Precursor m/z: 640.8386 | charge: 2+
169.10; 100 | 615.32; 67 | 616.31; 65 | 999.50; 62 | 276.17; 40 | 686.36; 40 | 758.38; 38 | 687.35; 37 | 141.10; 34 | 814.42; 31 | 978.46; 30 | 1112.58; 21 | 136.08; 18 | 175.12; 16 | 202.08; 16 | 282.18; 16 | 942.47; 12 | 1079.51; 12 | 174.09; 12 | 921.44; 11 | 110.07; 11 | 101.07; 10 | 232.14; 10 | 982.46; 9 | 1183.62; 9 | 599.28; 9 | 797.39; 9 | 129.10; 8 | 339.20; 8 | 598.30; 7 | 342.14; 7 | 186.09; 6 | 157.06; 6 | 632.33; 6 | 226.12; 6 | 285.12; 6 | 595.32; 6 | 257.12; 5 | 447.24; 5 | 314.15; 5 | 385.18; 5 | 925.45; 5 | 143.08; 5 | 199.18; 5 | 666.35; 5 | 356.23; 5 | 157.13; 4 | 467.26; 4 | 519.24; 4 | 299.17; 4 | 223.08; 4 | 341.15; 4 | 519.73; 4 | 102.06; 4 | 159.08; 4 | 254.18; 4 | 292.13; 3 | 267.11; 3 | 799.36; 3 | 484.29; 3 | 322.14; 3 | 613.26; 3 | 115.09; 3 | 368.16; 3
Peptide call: PAIGQQAPASGQR (confidence 99%)
PTMs: none
Elemental formula: C53H89N19O18
Calculated monoisotopic mass: 1279.6633 Da
Precursor mass error: -0.5 ppm
Intensity explained: 56%
Cleavages seen: 9 of 12
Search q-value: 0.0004
Protein's organism: Drosophila melanogaster
Precursor neutral mass: 1279.663 Da
Residues whose order the peaks leave open: P8-A9, S10-Q12
Labelled peaks: Imm-Q 101.07 | a2 141.10 | int. AS 159.08 | b2 169.10 | y1 175.12 | int. GQ 186.09 | a3 254.18 | int. QQ 257.12 | b3 282.18 | int. IGQ 299.17 | int. GQQ 314.15 | b4 339.20 | int. GQQA 385.18 | y4 447.24 | b5 467.26 | b6 595.32 | y6-NH3 598.30 | y6 615.32 | precursor-NH3++ 632.33 | b7 666.35 | y7 686.36 | y8-NH3 797.39 | y8 814.42 | y9-NH3 925.45 | y9 942.47 | y10-NH3 982.46 | y10 999.50 | y11 1112.58 | y12 1183.62

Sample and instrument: The sample under study is from Drosophila melanogaster. Digestion enzyme: trypsin. MS/MS on Q Exactive, fragmentation by HCD.